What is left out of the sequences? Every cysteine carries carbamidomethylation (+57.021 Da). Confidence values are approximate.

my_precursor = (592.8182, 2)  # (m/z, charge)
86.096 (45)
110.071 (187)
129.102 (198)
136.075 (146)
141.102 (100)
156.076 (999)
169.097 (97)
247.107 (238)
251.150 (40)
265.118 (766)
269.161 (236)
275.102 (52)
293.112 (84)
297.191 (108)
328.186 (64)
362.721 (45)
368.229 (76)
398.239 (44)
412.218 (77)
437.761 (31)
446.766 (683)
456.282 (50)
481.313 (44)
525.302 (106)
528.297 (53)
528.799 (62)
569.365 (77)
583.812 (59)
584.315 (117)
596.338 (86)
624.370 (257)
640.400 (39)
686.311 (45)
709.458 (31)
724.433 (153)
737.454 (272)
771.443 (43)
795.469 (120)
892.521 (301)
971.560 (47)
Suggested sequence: EYPAKDIVLH
Estimated confidence: almost certain
Also possible: none
Chemical formula: C55H85N13O16
Error: -1.6 ppm
Peptide ends: one end was not made by the enzyme
Explained peaks:
156.076: y1
269.161: y2
368.229: y3
481.313: y4
596.338: y5
724.433: y6
362.721: y6 2+
795.469: y7
398.239: y7 2+
892.521: y8
446.766: y8 2+
528.297: y9 2+
293.112: b2
251.150: y2-H2O
437.761: y8-H2O 2+
275.102: b2-H2O
686.311: b6-H2O
265.118: a2
583.812: precursor-H2O 2+
141.102: PA-CO internal
169.097: PA internal
297.191: PAK internal
328.186: DIV internal
412.218: PAKD internal
456.282: KDIV internal
525.302: PAKDI internal
624.370: PAKDIV internal
86.096: imm(L/I)
110.071: imm(H)
136.075: imm(Y)
528.799: y9 2+ 13C

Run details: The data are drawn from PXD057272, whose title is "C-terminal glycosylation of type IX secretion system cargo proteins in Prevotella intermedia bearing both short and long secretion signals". The biological material was derived from Prevotella intermedia ATCC 25611 = DSM 20706. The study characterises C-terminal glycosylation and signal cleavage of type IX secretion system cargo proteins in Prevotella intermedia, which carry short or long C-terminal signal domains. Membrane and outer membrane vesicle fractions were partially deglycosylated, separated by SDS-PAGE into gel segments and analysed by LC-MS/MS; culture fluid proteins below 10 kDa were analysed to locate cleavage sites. Recorded for this sample: strain: ATCC 25611; medium: brain-heart infusion and tryptic soy broth with hemin, vitamin K and cysteine; time: 24 h growth. Enzyme used for proteolysis: trypsin. The experiment used Orbitrap Fusion Lumos as its mass spectrometer.